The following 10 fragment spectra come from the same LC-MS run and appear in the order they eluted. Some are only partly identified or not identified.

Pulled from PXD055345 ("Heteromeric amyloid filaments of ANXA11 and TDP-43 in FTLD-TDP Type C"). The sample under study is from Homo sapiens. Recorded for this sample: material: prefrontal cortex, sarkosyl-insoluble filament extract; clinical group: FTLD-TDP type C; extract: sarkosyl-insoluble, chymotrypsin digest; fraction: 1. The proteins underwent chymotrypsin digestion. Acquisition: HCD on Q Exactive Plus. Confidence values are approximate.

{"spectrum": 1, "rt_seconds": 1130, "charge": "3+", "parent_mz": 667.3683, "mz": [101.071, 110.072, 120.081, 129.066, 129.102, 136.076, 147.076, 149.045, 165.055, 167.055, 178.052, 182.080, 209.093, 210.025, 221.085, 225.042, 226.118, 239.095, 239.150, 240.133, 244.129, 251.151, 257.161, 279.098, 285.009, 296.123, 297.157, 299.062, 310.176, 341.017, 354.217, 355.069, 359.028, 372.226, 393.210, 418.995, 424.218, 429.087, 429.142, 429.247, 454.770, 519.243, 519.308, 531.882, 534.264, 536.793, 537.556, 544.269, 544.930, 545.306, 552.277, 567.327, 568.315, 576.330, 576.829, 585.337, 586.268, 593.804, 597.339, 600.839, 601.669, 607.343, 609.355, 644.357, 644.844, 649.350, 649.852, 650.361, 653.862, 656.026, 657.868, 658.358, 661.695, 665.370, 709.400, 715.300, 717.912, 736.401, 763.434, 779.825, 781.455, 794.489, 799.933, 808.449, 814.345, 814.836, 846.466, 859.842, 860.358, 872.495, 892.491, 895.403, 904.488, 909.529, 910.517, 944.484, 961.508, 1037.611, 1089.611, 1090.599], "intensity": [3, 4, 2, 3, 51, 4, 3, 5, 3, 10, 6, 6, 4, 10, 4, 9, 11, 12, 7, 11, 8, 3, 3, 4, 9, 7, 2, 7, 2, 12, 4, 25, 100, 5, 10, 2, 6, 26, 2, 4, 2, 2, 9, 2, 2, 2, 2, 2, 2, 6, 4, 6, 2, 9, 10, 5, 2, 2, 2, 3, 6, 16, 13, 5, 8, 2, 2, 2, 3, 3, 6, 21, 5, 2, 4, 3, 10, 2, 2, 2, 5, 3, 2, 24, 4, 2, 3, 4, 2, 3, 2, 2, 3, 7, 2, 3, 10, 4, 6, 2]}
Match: no reliable match

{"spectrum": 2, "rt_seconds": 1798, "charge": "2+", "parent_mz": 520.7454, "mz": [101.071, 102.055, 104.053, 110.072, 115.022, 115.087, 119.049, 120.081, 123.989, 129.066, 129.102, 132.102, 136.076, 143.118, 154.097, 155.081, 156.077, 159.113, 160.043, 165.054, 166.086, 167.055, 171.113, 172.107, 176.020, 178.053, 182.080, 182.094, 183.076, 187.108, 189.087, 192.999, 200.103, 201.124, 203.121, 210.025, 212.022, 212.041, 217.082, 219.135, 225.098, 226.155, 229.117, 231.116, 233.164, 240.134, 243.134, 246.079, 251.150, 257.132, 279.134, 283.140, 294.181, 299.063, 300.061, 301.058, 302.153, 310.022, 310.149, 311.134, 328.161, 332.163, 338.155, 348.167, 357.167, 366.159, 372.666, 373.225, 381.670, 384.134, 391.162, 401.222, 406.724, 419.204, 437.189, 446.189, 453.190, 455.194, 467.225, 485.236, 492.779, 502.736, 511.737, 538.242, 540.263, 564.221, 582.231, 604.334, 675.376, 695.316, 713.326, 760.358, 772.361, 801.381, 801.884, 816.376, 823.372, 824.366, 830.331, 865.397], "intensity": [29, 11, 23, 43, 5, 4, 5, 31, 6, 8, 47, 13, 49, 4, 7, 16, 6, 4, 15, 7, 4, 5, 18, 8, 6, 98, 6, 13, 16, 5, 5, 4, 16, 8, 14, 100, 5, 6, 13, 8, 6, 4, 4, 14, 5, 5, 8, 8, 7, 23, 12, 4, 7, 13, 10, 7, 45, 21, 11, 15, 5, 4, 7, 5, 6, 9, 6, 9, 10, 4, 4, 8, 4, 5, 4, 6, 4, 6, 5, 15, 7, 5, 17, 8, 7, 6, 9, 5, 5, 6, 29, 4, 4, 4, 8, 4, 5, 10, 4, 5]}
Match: QAQPMHSEL, probability 70%
Matched peaks:
101.071,a1
102.055,imm(E)
104.053,imm(M)
110.072,imm(H)
132.102,y1
172.107,a2
182.094,b2-H2O
183.076,b2-NH3
200.103,b2
243.134,y2-H2O
310.149,b3-H2O
311.134,b3-NH3
328.161,b3
338.155,b6-H2O(2+)
357.167,y6(2+)
366.159,int(PMH)
381.670,b7-H2O(2+)
446.189,b8-H2O(2+)
453.190,int(PMHS)
455.194,b8(2+)
467.225,y4-H2O
485.236,y4
511.737,precursor-H2O(2+)
538.242,b5-H2O
582.231,int(PMHSE)
695.316,y6-H2O
713.326,y6
823.372,y7-H2O
824.366,y7-NH3

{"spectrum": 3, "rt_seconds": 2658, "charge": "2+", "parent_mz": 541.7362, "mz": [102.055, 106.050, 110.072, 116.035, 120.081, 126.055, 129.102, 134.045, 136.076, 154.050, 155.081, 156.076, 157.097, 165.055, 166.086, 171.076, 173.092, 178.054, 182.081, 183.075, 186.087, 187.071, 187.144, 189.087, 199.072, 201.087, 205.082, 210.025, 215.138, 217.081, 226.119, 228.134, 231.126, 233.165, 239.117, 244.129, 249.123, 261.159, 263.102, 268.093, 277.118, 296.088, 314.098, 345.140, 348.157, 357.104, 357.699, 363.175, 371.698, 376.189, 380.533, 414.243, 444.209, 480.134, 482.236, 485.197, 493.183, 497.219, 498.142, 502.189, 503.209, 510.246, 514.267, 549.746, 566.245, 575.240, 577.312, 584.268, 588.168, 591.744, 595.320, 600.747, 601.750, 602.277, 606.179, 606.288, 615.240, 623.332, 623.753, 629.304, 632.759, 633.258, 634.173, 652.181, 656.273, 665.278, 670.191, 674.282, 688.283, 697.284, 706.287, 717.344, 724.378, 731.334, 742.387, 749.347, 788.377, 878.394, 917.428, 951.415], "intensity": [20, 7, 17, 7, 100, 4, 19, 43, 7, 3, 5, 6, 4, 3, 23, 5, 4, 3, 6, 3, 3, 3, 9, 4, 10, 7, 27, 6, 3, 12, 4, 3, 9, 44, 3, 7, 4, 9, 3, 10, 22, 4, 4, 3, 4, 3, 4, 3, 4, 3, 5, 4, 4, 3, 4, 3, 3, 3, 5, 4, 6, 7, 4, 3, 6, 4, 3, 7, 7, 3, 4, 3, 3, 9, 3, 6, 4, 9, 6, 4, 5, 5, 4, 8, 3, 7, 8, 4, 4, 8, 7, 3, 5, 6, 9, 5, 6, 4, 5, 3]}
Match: no confident match

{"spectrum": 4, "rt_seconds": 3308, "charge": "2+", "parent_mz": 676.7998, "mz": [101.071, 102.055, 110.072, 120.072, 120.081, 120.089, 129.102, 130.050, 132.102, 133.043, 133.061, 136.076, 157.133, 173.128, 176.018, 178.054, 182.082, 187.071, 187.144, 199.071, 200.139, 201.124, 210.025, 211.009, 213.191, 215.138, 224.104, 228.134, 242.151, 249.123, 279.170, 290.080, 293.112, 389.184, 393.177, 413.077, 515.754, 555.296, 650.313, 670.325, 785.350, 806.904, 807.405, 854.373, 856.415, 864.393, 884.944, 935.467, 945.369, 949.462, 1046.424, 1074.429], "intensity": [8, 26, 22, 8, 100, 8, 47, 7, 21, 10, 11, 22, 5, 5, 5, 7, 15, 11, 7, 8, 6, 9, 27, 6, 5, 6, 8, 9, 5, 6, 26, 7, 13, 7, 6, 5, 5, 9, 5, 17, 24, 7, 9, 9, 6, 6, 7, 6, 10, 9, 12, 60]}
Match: RQQAADDC(+57.02)EFL, probability 95%
PTMs: carbamidomethylation on C8
Molecular formula: C55H85N17O21S
Calculated monoisotopic mass: 1351.5827 Da
Protein's organism: Homo sapiens
Matched peaks:
101.071,imm(Q)
102.055,imm(E)
120.081,imm(F)
132.102,y1
133.043,imm(C(cam))
279.170,y2
393.177,b7(2+)
555.296,b5
670.325,b6
785.350,b7
945.369,b8
1046.424,a9
1074.429,b9

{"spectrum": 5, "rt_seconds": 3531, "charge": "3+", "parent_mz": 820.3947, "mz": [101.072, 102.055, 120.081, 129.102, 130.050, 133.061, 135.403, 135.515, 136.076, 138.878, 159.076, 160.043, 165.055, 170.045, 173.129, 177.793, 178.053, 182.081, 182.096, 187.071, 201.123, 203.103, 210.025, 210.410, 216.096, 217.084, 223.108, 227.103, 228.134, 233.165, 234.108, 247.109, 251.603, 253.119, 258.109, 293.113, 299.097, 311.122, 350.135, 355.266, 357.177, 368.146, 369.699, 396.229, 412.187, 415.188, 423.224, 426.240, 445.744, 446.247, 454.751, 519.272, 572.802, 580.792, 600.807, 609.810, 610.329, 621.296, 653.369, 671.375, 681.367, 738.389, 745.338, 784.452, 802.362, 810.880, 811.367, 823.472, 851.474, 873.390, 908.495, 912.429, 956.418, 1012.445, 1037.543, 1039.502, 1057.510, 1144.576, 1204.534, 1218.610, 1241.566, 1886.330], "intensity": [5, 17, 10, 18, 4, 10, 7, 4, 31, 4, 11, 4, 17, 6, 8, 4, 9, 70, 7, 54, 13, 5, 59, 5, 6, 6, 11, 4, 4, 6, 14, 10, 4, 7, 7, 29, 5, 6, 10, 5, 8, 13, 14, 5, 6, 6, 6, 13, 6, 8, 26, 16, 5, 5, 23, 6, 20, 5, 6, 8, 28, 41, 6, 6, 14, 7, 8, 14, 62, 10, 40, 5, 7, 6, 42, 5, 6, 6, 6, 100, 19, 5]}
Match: unidentified

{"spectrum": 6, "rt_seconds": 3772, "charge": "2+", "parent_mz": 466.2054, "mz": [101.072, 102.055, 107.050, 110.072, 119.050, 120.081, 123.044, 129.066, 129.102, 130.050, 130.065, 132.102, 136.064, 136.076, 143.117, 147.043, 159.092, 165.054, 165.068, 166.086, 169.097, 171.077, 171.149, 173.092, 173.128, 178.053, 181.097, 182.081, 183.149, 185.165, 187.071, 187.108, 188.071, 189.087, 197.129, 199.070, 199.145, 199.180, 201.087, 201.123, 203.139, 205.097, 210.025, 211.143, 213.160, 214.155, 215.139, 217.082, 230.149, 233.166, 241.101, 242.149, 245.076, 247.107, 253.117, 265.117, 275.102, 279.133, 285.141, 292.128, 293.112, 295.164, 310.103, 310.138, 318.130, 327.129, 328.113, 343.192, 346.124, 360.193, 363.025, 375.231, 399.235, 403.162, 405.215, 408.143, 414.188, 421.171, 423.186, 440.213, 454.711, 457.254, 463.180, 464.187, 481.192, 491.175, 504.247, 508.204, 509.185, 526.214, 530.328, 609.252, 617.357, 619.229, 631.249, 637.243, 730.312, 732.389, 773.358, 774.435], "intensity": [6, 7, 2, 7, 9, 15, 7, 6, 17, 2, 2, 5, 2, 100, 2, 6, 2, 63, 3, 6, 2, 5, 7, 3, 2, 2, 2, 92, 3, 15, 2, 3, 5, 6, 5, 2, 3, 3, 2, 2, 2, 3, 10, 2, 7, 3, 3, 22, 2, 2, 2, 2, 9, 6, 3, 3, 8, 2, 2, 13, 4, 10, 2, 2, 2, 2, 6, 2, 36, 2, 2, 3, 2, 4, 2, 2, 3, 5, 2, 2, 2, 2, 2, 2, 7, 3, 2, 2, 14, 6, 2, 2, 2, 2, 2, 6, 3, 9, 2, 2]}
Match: TDEYQLY, probability 85%
PTMs: none
Molecular formula: C42H58N8O16
Calculated monoisotopic mass: 930.3971 Da
Protein's organism: Homo sapiens
Matched peaks:
101.072,imm(Q)
102.055,imm(E)
136.076,imm(Y)
182.081,y1
189.087,a2
199.070,b2-H2O
214.155,int(QL-CO)
217.082,b2
242.149,int(QL)
245.076,int(DE)
265.117,int(EY-CO)
275.102,int(EY-H2O)
292.128,int(YQ)
293.112,int(EY)
295.164,y2
318.130,a3
328.113,b3-H2O
346.124,b3
403.162,int(EYQ-H2O)
405.215,y3-H2O
421.171,int(EYQ)
481.192,a4
491.175,b4-H2O
509.185,b4
609.252,a5
619.229,b5-H2O
637.243,b5

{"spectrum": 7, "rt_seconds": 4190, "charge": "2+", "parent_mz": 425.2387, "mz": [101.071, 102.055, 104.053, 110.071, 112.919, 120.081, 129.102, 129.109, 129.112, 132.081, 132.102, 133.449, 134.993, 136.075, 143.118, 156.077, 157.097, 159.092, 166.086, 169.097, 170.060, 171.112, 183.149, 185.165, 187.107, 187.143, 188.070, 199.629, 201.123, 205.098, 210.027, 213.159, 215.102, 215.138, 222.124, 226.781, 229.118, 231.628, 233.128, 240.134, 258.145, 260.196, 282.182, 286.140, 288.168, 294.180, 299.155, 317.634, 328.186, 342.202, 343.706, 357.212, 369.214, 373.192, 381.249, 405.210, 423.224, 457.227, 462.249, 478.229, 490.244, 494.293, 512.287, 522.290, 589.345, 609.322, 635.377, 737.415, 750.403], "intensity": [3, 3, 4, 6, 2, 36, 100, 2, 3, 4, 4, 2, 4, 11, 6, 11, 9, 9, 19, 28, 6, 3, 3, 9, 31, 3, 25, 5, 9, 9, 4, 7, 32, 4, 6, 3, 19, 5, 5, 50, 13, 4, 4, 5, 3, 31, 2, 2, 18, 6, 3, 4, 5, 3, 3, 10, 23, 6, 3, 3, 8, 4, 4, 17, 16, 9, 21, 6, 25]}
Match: VDLVEKF, probability 98%
PTMs: none
Molecular formula: C40H64N8O12
Calculated monoisotopic mass: 848.4644 Da
Protein's organism: Homo sapiens
Matched peaks:
102.055,imm(E)
120.081,imm(F)
166.086,y1
187.107,a2
215.102,b2
294.180,y2
328.186,b3
342.202,int(LVE)
357.212,int(VEK)
405.210,y3-H2O
423.224,y3
457.227,int(DLVE)
522.290,y4
635.377,y5
750.403,y6

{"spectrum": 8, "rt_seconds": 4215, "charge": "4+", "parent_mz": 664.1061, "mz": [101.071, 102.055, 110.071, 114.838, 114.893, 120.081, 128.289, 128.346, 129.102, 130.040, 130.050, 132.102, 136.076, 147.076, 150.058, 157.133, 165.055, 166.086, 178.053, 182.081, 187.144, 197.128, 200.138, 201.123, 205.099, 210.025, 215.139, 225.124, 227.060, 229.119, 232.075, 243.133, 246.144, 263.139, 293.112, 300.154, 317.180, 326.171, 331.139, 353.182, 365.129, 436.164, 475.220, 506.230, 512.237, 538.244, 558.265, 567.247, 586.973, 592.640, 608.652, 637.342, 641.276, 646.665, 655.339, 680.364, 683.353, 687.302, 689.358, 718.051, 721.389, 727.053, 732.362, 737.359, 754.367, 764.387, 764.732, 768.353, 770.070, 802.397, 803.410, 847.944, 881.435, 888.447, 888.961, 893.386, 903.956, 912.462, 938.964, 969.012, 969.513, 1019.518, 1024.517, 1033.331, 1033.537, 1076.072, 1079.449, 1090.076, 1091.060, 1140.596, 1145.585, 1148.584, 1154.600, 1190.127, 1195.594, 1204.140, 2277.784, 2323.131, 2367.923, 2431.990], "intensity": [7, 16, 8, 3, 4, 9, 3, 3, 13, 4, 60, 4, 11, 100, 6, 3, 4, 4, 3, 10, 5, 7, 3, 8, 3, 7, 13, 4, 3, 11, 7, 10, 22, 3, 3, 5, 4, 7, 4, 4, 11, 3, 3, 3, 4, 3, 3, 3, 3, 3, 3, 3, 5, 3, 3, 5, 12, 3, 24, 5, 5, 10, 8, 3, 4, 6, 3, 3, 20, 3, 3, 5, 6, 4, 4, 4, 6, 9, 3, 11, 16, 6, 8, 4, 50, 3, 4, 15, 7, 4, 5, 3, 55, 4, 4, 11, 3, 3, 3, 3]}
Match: no peptide assigned

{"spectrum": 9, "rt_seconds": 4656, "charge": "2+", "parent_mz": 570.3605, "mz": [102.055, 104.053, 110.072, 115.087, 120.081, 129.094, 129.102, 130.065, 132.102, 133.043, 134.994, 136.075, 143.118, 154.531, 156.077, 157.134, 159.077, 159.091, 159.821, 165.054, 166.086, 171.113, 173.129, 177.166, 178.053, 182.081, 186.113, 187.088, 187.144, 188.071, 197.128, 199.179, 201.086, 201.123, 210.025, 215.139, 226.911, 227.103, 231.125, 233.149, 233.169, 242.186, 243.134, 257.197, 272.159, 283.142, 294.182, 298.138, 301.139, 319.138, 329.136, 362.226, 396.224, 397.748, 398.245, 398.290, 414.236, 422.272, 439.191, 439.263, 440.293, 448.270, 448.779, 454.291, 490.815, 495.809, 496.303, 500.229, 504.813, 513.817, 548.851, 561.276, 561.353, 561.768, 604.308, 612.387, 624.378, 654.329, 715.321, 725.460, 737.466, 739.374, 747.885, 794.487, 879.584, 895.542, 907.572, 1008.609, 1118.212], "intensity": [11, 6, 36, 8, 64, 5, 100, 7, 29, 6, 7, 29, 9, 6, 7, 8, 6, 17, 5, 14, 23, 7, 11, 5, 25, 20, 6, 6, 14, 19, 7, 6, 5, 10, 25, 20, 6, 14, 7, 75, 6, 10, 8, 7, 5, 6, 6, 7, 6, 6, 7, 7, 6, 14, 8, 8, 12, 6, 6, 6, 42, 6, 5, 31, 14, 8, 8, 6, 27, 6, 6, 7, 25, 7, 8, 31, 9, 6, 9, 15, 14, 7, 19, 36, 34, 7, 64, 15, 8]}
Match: LKRPELGLTL, probability 99%
PTMs: none
Molecular formula: C52H94N14O14
Calculated monoisotopic mass: 1138.7074 Da
Protein's organism: Homo sapiens
Matched peaks:
102.055,imm(E)
132.102,y1
215.139,y2-H2O
233.149,y2
242.186,b2
272.159,int(GLT)
397.748,b7(2+)
398.290,b3
454.291,b8(2+)
495.809,b9-H2O(2+)
496.303,b9-NH3(2+)
504.813,b9(2+)
513.817,y9(2+)
561.353,precursor-H2O(2+)
624.378,b5
737.466,b6
794.487,b7
907.572,b8

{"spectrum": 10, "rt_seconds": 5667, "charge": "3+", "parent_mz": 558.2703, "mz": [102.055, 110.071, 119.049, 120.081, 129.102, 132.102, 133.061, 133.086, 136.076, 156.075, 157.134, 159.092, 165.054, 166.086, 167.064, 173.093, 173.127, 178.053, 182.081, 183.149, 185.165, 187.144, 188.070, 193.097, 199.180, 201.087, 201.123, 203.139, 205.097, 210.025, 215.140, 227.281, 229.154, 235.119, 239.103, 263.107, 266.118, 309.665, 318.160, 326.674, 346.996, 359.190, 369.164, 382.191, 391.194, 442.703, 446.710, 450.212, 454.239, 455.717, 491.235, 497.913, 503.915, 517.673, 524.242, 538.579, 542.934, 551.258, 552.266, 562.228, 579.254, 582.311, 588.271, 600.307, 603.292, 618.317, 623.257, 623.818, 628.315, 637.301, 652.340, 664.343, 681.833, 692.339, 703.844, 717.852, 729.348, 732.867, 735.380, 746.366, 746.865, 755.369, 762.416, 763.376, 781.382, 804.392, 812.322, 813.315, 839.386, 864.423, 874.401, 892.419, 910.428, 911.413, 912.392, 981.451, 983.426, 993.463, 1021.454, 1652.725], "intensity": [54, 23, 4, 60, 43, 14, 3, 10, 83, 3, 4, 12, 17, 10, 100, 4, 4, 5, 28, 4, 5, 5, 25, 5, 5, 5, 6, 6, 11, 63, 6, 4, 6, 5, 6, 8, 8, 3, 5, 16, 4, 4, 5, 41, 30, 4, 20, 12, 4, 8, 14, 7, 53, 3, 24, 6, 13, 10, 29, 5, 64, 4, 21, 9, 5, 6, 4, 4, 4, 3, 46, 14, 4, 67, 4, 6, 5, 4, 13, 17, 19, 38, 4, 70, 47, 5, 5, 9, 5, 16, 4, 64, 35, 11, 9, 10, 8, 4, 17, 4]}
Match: no reliable match